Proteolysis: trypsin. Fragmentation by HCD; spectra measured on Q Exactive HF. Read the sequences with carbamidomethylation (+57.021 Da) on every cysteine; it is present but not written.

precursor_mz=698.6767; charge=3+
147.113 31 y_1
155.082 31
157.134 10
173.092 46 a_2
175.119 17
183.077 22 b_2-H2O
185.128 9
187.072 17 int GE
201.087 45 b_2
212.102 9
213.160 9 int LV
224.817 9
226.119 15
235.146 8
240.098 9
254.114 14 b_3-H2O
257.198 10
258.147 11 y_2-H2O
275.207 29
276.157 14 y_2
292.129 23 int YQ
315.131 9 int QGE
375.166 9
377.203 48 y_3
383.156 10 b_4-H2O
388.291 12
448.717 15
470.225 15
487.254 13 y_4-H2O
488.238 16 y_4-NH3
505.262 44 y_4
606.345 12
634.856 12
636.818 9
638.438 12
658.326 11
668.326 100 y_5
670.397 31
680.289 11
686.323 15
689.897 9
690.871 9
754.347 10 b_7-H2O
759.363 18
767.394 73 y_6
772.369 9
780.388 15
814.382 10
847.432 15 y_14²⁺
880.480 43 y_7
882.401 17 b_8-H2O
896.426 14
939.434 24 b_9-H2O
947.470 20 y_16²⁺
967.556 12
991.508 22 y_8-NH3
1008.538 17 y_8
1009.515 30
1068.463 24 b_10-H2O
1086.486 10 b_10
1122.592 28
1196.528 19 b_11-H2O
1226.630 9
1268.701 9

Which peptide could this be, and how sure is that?
EAAETRNQGEQLVYQTEK
Estimated probability: 99%

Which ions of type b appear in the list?
b2 and b10.

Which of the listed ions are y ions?
y1, y2, y3, y4, y5, y6, y7, y8, y14 and y16.